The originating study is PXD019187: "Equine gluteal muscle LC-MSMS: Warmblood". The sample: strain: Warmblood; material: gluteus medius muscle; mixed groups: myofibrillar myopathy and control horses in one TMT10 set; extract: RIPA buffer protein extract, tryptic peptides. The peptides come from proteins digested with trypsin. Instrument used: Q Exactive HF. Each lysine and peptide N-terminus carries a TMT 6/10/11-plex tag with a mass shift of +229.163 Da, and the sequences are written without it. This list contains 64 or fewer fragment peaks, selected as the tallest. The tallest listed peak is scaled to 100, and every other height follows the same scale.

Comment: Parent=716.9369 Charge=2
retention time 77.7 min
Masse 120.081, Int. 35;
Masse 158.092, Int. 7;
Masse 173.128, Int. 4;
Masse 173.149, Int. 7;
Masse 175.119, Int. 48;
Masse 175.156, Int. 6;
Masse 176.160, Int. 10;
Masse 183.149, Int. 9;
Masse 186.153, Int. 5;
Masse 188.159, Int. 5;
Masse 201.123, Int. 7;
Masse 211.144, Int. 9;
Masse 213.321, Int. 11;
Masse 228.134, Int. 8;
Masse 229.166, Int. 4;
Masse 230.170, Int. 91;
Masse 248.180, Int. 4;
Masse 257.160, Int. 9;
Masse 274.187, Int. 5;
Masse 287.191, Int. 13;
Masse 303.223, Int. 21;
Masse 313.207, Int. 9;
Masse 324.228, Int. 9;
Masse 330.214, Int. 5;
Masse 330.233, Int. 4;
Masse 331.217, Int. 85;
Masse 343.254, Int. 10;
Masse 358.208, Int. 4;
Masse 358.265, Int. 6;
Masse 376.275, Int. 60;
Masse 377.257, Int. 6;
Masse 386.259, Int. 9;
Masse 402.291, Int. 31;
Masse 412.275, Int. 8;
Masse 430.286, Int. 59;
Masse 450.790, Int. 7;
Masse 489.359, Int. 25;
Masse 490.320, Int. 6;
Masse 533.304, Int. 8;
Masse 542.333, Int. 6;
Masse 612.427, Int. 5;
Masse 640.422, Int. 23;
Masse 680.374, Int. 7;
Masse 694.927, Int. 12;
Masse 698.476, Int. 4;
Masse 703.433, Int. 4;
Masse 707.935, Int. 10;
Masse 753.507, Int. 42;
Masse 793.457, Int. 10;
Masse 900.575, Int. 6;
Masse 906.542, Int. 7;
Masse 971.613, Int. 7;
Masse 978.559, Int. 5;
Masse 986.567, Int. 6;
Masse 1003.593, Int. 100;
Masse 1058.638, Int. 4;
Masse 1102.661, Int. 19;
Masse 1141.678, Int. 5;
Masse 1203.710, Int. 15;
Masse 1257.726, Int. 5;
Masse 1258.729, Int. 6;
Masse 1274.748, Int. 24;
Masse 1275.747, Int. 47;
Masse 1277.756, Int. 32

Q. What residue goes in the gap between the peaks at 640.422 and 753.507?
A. Difference 113.085, in line with leucine or isoleucine (L/I) (residue mass 113.084).

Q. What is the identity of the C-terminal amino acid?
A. Residue: arginine (R).

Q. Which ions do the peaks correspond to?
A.
- y1 +R, 175.119
- y2 +V, 274.187
- y5 +AST, 533.304
- y6 +F, 680.374
- y7 +L, 793.457
- y8 +L, 906.542
- y9 +P, 1003.593
- y10 +V, 1102.661
- b1 +T, 331.217
- b2 +V, 430.286
- b4 +PL, 640.422
- b5 +L, 753.507
- b6 +F, 900.575
- b7 +A, 971.613
- b8 +S, 1058.638
- y1-NH3, 158.092
- y2-NH3, 257.160
- y3-NH3, 358.208
- y9-NH3, 986.567
- b2-H2O, 412.275
- b9-H2O, 1141.678
- a1, 303.223
- a2, 402.291
- a4, 612.427
- prec-H2O²⁺, 707.935
- int TV-CO, 173.128
- int PL-CO, 183.149
- int TV, 201.123
- int PL, 211.144
- int PLL, 324.228
- int PLLFA, 542.333
- imm F, 120.081
- tag ion, 230.170

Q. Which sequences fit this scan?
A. TVPLLFASTVR
Confidence: 99%
Other possibilities: none